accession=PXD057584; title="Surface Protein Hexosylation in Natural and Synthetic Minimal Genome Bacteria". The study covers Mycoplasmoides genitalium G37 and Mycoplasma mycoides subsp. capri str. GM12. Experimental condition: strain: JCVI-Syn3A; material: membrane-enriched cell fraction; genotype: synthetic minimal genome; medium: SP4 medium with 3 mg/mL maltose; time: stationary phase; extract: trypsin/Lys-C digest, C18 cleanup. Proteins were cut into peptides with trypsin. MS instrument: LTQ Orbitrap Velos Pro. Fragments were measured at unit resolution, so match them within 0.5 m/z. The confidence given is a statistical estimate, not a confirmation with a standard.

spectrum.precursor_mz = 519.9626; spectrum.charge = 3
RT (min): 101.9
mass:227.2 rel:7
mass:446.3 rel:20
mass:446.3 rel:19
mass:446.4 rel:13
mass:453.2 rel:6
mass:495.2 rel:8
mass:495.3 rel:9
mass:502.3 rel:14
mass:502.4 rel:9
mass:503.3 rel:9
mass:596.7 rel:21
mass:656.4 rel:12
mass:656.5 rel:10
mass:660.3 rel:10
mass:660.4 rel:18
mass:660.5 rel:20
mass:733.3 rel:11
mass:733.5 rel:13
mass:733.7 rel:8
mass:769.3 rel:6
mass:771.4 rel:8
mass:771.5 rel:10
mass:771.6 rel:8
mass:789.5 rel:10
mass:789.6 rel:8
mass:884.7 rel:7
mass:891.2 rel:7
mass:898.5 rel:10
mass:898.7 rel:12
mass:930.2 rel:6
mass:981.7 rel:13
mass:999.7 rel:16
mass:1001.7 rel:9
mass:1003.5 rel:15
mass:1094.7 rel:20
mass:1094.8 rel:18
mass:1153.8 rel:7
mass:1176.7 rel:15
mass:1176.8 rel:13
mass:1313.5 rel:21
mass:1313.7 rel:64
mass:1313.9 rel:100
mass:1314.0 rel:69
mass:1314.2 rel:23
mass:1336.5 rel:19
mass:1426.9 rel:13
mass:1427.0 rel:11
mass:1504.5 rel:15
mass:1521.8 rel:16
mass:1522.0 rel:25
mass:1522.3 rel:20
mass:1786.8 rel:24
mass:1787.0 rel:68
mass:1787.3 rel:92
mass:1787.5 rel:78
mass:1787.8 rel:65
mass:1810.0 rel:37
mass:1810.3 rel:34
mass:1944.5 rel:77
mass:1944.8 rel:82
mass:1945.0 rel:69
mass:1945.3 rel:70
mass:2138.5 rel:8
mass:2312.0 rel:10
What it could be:
- ILNLSDLETLGLEK (0.85)
Modified residues: none
Molecular formula: C69H120N16O24
Monoisotopic mass: 1556.8661 Da
Precursor error: -0.1 ppm
Matched intensity: 10%
Bond coverage: 6 of 13
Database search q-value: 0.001
Measured neutral mass: 1556.866 Da
Cleavage: one end was not made by the enzyme
Order not fixed by the main ion series: N3-D6, G11-K14
Peak identities:
mass:227.2 rel:7 assignment:b2
mass:446.3 rel:20 assignment:y4
mass:446.3 rel:19 assignment:unassigned
mass:446.4 rel:13 assignment:unassigned
mass:453.2 rel:6 assignment:unassigned
mass:495.2 rel:8 assignment:unassigned
mass:495.3 rel:9 assignment:unassigned
mass:502.3 rel:14 assignment:unassigned
mass:502.4 rel:9 assignment:unassigned
mass:503.3 rel:9 assignment:unassigned
mass:596.7 rel:21 assignment:unassigned
mass:656.4 rel:12 assignment:b6
mass:656.5 rel:10 assignment:unassigned
mass:660.3 rel:10 assignment:unassigned
mass:660.4 rel:18 assignment:unassigned
mass:660.5 rel:20 assignment:y6
mass:733.3 rel:11 assignment:unassigned
mass:733.5 rel:13 assignment:unassigned
mass:733.7 rel:8 assignment:unassigned
mass:769.3 rel:6 assignment:b7
mass:771.4 rel:8 assignment:unassigned
mass:771.5 rel:10 assignment:y7-18
mass:771.6 rel:8 assignment:unassigned
mass:789.5 rel:10 assignment:y7
mass:789.6 rel:8 assignment:unassigned
mass:884.7 rel:7 assignment:y8-18
mass:891.2 rel:7 assignment:unassigned
mass:898.5 rel:10 assignment:unassigned
mass:898.7 rel:12 assignment:b8
mass:930.2 rel:6 assignment:unassigned
mass:981.7 rel:13 assignment:unassigned
mass:999.7 rel:16 assignment:b9
mass:1001.7 rel:9 assignment:unassigned
mass:1003.5 rel:15 assignment:unassigned
mass:1094.7 rel:20 assignment:b10-18
mass:1094.8 rel:18 assignment:unassigned
mass:1153.8 rel:7 assignment:unassigned
mass:1176.7 rel:15 assignment:unassigned
mass:1176.8 rel:13 assignment:unassigned
mass:1313.5 rel:21 assignment:unassigned
mass:1313.7 rel:64 assignment:unassigned
mass:1313.9 rel:100 assignment:unassigned
mass:1314.0 rel:69 assignment:unassigned
mass:1314.2 rel:23 assignment:unassigned
mass:1336.5 rel:19 assignment:unassigned
mass:1426.9 rel:13 assignment:y13-18
mass:1427.0 rel:11 assignment:unassigned
mass:1504.5 rel:15 assignment:unassigned
mass:1521.8 rel:16 assignment:unassigned
mass:1522.0 rel:25 assignment:unassigned
mass:1522.3 rel:20 assignment:unassigned
mass:1786.8 rel:24 assignment:unassigned
mass:1787.0 rel:68 assignment:unassigned
mass:1787.3 rel:92 assignment:unassigned
mass:1787.5 rel:78 assignment:unassigned
mass:1787.8 rel:65 assignment:unassigned
mass:1810.0 rel:37 assignment:unassigned
mass:1810.3 rel:34 assignment:unassigned
mass:1944.5 rel:77 assignment:unassigned
mass:1944.8 rel:82 assignment:unassigned
mass:1945.0 rel:69 assignment:unassigned
mass:1945.3 rel:70 assignment:unassigned
mass:2138.5 rel:8 assignment:unassigned
mass:2312.0 rel:10 assignment:unassigned